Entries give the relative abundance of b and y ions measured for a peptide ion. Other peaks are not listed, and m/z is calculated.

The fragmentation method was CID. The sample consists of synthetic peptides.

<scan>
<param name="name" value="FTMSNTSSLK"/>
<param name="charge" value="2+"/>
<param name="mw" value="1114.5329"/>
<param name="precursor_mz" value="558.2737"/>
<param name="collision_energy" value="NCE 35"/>
<productMz>249.123 260.197 347.229 380.164 434.261 467.196 535.309 581.239 649.352 682.286 736.384 769.319 856.351 867.424 968.472 969.435</productMz>
<rel>23 2 4 2 21 4 9 1 12 8 42 1 1 100 9 5</rel>
<ann>"b2" "y2" "y3" "b3" "y4" "b4" "y5" "b5" "y6" "b6" "y7" "b7" "b8" "y8" "y9" "b9"</ann>
</scan>

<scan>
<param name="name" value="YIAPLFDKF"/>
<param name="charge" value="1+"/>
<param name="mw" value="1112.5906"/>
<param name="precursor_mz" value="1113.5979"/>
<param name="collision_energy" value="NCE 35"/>
<productMz>409.208 445.245 556.277 558.329 669.361 705.397 766.413 820.424 837.451 948.519</productMz>
<rel>3 1 14 3 2 13 100 12 45 19</rel>
<ann>"y3" "b4" "y4" "b5" "y5" "b6" "y6" "b7" "y7" "b8"</ann>
</scan>

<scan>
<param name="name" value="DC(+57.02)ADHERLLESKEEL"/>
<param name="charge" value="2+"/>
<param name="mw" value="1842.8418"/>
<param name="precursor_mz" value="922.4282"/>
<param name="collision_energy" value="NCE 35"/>
<productMz>347.102 442.669 462.129 499.211 518.282 555.753 599.188 605.314 620.275 663.791 691.867 728.230 734.357 749.381 784.899 792.360 847.441 856.881 864.915 884.332 960.525 997.416 1110.500 1116.626 1239.542 1245.668 1326.574 1382.727 1454.669 1497.754</productMz>
<rel>1 1 3 2 7 4 5 23 13 11 49 59 16 3 9 46 23 100 87 8 3 9 29 12 46 7 8 9 4 1</rel>
<ann>"b3" "b7^2" "b4" "b8^2" "y4" "b9^2" "b5" "y5" "b10^2" "b11^2" "y11^2" "b6" "y6" "y12^2" "y13^2" "b13^2" "y7" "b14^2" "y14^2" "b7" "y8" "b8" "b9" "y9" "b10" "y10" "b11" "y11" "b12" "y12"</ann>
</scan>

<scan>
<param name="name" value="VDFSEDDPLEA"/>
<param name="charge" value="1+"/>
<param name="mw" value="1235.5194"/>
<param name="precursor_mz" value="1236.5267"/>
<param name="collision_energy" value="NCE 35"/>
<productMz>429.234 544.261 693.273 788.331 808.300 875.363 905.352 1018.436 1022.431 1147.479</productMz>
<rel>6 4 1 3 24 3 1 30 5 100</rel>
<ann>"y4" "y5" "b6" "y7" "b7" "y8" "b8" "b9" "y9" "b10"</ann>
</scan>

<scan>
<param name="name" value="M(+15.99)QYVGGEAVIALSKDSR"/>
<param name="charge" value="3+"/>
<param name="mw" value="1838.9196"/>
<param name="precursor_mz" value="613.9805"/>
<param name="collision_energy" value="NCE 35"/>
<productMz>262.151 276.101 377.178 439.165 445.259 494.793 505.273 530.311 538.233 592.305 594.833 595.254 623.344 652.276 701.388 705.389 776.426 781.319 782.920 789.895 833.411 846.949 852.356 889.510 951.424 988.579 1064.508</productMz>
<rel>27 10 2 20 3 2 2 3 10 21 4 13 4 76 42 5 6 9 100 43 2 6 5 5 3 1 2</rel>
<ann>"y2" "b2" "y3" "b3" "y8^2" "y9^2" "y4" "y10^2" "b4" "y5" "y11^2" "b5" "y12^2" "b6" "y14^2" "y6" "y7" "b7" "y15^2" "b15^2" "b16^2" "y16^2" "b8" "y8" "b9" "y9" "b10"</ann>
</scan>

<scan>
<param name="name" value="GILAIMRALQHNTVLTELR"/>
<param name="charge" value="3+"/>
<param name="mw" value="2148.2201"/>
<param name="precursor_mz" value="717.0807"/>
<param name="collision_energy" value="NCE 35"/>
<productMz>171.113 259.650 284.197 288.203 355.234 365.727 378.233 413.752 417.246 468.318 470.294 473.272 518.293 534.323 541.801 599.359 602.853 605.831 631.377 659.874 662.373 697.891 710.398 730.446 755.460 759.932 775.942 816.474 826.497 831.493 841.462 866.998 898.004 931.519 933.523 939.581 945.536 990.065 1046.607 1067.639 1082.595 1204.698 1210.654</productMz>
<rel>4 2 11 51 28 2 2 3 4 46 3 9 22 8 17 13 24 76 46 100 62 80 23 32 16 28 87 21 11 48 78 17 66 81 92 25 57 66 1 50 17 5 4</rel>
<ann>"b2" "y4^2" "b3" "y2" "b4" "y6^2" "b7^2" "b8^2" "y3" "b5" "b9^2" "y8^2" "y4" "b10^2" "y9^2" "b6" "b11^2" "y10^2" "y5" "b12^2" "y11^2" "y12^2" "b13^2" "y6" "b7" "b14^2" "y13^2" "b15^2" "b8" "y7" "y14^2" "b16^2" "y15^2" "b17^2" "y16^2" "b9" "y8" "y17^2" "y18^2" "b10" "y9" "b11" "y10"</ann>
</scan>

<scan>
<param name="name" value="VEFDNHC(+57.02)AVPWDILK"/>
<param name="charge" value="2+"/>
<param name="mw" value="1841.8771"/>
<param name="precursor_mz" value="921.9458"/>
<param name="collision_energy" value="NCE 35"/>
<productMz>373.281 488.308 491.214 536.729 619.821 674.387 676.843 678.296 734.356 735.809 742.315 771.440 792.351 807.890 848.893 870.508 872.412 902.346 941.545 973.383 1072.452 1101.576 1238.635 1352.678 1355.584 1467.705 1470.611 1583.695 1696.779</productMz>
<rel>6 3 1 7 2 3 5 2 3 4 12 100 5 27 3 10 5 8 9 14 89 16 6 2 3 1 11 6 4</rel>
<ann>"y3" "y4" "b4" "b9^2" "y10^2" "y5" "y11^2" "b11^2" "y12^2" "b12^2" "b6" "y6" "b13^2" "y13^2" "b14^2" "y7" "y14^2" "b7" "y8" "b8" "b9" "y9" "y10" "y11" "b11" "y12" "b12" "b13" "b14"</ann>
</scan>

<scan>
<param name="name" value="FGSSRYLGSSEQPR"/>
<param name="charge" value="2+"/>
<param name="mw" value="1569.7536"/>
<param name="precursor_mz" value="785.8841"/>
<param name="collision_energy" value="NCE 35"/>
<productMz>272.172 292.129 379.161 400.230 434.719 437.225 518.757 521.751 529.273 535.262 586.273 596.807 616.305 640.323 650.302 683.839 698.326 703.337 712.350 760.358 811.410 868.431 873.442 955.463 1036.506 1042.495 1171.538 1299.596 1396.649</productMz>
<rel>16 3 2 48 1 1 9 1 6 29 4 7 14 9 3 8 13 21 7 92 18 11 55 9 79 10 100 73 7</rel>
<ann>"y2" "b3" "b4" "y3" "b8^2" "y8^2" "y9^2" "b10^2" "y4" "b5" "b11^2" "y10^2" "y5" "y11^2" "b12^2" "y12^2" "b6" "y6" "y13^2" "y7" "b7" "b8" "y8" "b9" "y9" "b10" "b11" "b12" "b13"</ann>
</scan>

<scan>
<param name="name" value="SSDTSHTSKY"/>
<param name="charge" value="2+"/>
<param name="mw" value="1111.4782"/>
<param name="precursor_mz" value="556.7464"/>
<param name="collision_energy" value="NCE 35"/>
<productMz>175.071 182.081 290.098 310.176 391.146 397.208 412.201 466.209 469.714 478.178 498.256 513.230 615.237 635.315 716.285 722.347 803.317 823.394 931.412 938.421</productMz>
<rel>11 17 11 17 17 22 17 100 67 6 33 28 17 28 39 33 56 33 33 33</rel>
<ann>"b2" "y1" "b3" "y2" "b4" "y3" "y7^2" "b9^2" "y8^2" "b5" "y4" "y9^2" "b6" "y5" "b7" "y6" "b8" "y7" "b9" "y8"</ann>
</scan>

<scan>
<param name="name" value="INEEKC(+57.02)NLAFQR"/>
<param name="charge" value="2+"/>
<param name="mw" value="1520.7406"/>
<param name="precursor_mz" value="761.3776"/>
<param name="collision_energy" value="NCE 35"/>
<productMz>228.134 303.178 357.177 387.676 444.698 450.246 454.724 486.219 501.240 518.771 521.283 536.758 583.293 610.292 614.314 634.367 647.814 674.322 704.836 748.410 774.345 888.388 908.441 1001.472 1036.536 1072.509 1165.578 1219.578 1294.621 1347.636</productMz>
<rel>5 12 9 3 2 37 2 18 3 9 49 1 27 2 5 21 37 3 66 32 7 5 100 16 44 14 22 8 8 7</rel>
<ann>"b2" "y2" "b3" "b6^2" "b7^2" "y3" "y7^2" "b4" "b8^2" "y8^2" "y4" "b9^2" "y9^2" "b10^2" "b5" "y5" "y10^2" "b11^2" "y11^2" "y6" "b6" "b7" "y7" "b8" "y8" "b9" "y9" "b10" "y10" "b11"</ann>
</scan>